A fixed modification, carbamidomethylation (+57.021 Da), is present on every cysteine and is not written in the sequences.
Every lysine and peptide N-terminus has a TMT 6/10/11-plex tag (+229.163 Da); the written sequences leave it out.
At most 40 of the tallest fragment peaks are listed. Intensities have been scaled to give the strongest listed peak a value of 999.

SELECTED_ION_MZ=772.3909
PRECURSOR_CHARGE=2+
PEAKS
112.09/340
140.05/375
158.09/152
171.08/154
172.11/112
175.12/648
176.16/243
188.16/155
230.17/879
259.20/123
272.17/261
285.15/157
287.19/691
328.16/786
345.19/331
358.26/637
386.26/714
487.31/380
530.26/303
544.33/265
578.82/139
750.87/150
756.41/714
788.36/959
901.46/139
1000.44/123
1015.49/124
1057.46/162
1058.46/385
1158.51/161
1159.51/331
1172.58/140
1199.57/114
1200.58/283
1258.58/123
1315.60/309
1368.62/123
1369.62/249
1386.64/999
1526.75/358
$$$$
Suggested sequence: GVTGPDGSNGQP(ox)GR - tentative, 40%; something else - tentative, 60%
Neutral mass: 1542.767 Da
Peak identities: 175.12 -> y1; 345.19 -> y3; 530.26 -> y5; 788.36 -> y8; 1000.44 -> y10; 1057.46 -> y11; 1158.51 -> y12; 287.19 -> b1; 386.26 -> b2; 487.31 -> b3; 544.33 -> b4; 756.41 -> b6; 1199.57 -> b11; 158.09 -> y1-NH3; 328.16 -> y3-NH3; 259.20 -> a1; 358.26 -> a2; 171.08 -> int P(ox)G; 112.09 -> imm. R-NH3; 230.17 -> whole tag

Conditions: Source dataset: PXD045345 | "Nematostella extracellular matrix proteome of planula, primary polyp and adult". The sample under study is from Nematostella vectensis. Recorded for this sample: material: decellularized mesoglea (extracellular matrix). Proteins were proteolysed with trypsin. The mass spectrometer was Q Exactive.